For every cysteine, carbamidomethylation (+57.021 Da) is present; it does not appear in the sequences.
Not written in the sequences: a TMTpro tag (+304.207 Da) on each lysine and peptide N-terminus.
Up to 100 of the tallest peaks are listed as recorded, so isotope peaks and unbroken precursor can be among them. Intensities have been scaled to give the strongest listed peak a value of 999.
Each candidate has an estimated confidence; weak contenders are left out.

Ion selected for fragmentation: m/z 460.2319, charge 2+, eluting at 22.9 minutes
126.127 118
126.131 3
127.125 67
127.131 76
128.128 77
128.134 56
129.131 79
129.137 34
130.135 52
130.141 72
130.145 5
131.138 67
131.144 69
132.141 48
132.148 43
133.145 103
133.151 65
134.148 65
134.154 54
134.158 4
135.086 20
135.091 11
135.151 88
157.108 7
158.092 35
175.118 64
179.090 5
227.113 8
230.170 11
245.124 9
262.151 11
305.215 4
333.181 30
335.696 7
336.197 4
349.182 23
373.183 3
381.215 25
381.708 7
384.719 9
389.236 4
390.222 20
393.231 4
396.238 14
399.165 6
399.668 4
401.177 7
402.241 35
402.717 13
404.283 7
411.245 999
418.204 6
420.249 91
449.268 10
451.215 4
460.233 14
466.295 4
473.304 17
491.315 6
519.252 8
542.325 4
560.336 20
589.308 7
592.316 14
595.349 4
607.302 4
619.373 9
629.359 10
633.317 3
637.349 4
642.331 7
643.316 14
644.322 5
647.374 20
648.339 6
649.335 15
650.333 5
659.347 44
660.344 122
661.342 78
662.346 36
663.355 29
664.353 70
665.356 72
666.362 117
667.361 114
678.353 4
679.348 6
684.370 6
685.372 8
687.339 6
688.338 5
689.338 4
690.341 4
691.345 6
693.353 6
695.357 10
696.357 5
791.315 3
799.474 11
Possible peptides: not identified
Precursor neutral mass: 918.449 Da

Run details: Origin (species): Homo sapiens. Recorded for this sample: run type: fraction series; extract: Fe-NTA phosphopeptide enrichment; fraction: 8. Proteins were subjected to digestion with trypsin. The measurements used Orbitrap Ascend as the mass spectrometer and HCD for fragmentation.